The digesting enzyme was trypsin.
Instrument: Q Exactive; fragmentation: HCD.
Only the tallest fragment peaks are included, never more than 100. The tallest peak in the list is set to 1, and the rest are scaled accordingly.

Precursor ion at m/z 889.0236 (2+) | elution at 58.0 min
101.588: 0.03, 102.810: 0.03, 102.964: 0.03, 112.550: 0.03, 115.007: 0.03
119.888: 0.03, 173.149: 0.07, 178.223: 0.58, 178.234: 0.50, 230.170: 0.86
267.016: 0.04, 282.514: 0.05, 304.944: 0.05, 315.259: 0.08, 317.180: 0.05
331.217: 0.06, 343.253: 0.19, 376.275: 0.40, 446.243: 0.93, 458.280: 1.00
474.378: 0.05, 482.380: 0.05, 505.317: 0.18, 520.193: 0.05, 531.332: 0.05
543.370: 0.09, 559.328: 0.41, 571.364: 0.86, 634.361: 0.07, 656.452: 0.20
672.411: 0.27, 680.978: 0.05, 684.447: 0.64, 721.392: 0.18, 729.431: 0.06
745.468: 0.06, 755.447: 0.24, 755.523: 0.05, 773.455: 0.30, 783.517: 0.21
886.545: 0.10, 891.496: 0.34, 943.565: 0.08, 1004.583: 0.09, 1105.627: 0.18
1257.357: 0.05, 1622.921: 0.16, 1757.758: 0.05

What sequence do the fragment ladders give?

With m/z 889.0236 and charge 2+, the precursor has a neutral mass of 1776.033 Da.

Beginning at water plus a proton (19.018), read the y ions from the C-terminus:
y1 376.275: +357.257 = K(+229.16)
y2 505.317: +129.042 = E
y3 634.361: +129.044 = E
y4 721.392: +87.031 = S
y6 891.496: +170.104 = tentatively A + V, or G + L/I, order unknown
y7 1004.583: +113.087 = L/I
y8 1105.627: +101.044 = T
Delta (MH+ - last y): 671.41 = an open gap

b ladder, read from the N-terminal end, beginning with a proton (1.007):
b1 331.217: +330.210 = T with the terminal +229.16
b2 446.243: +115.026 = D
b3 559.328: +113.085 = L/I
b4 672.411: +113.083 = L/I
b5 773.455: +101.044 = T
b6 886.545: +113.090 = L/I
b7 943.565: +57.020 = G

Between the cleavages of b 943.565 and y 721.392, by the precursor mass: 113.09 = L/I

The peptide comes out as [+229.1629]-TDLLTLGLSEEK[+229.1629], calculated mass 1776.029 Da. The mass differences alone cannot distinguish L from I.

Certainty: near certain
Fragment matches:
446.243 b2
230.170 whole tag
559.328 b3
376.275 y1
891.496 y6
773.455 b5
672.411 b4
755.447 b5-H2O
721.392 y4
505.317 y2
1105.627 y8
886.545 b6
1004.583 y7
943.565 b7
634.361 y3
331.217 b1
745.468 a5
531.332 a3